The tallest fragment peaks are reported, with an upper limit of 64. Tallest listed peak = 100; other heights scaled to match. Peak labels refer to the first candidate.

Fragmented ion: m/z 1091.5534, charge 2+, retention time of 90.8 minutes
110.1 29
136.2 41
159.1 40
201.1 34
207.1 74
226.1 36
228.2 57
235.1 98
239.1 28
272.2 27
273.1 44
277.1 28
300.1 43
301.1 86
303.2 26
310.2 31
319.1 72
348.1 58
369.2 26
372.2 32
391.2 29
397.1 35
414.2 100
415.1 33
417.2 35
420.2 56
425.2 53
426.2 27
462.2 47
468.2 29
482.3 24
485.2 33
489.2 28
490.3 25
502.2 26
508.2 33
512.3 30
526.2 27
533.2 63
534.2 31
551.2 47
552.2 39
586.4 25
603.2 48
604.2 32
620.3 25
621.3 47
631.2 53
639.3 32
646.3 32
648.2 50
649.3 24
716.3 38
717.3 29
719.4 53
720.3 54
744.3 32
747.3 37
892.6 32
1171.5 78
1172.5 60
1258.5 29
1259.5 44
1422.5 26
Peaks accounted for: Imm-H = 110.1 | Imm-Y = 136.2 | Imm-W = 159.1 | a_2 = 207.1 | b_2 = 235.1 | y_2-H2O = 301.1 | y_2 = 319.1 | b_3 = 348.1 | y_3 = 420.2 | b_4 = 462.2 | y_4 = 533.2 | y_10++ = 586.4 | a_5 = 620.3 | b_5-NH3 = 631.2 | y_5 = 646.3 | b_5 = 648.2 | b_5 M+1 = 649.3 | b_6-NH3 = 744.3 | y_6 = 747.3 | y_10 = 1171.5 | y_10 M+1 = 1172.5 | y_11 = 1258.5
Best hit: AYLNWLYSPQAQTIITHY
Confidence: confident, 99%
Calculated monoisotopic mass: 2181.0895 Da
Precursor mass error: +1.3 ppm
Matched intensity: 42%
Backbone bonds with an ion: 11 of 17
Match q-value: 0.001
Neutral mass: 2181.092 Da
Stretches of unproven order: A1-Y2, L6-Y7, P9-Q12, H17-Y18

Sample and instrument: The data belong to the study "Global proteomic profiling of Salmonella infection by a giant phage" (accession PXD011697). The material is from Salmonella phage SPN3US. The sample: material: cells; medium: M9CA medium with glucose. enzyme=trypsin. The spectra were recorded on Orbitrap Fusion Lumos. The fragment scans are low resolution (about ±0.5 m/z).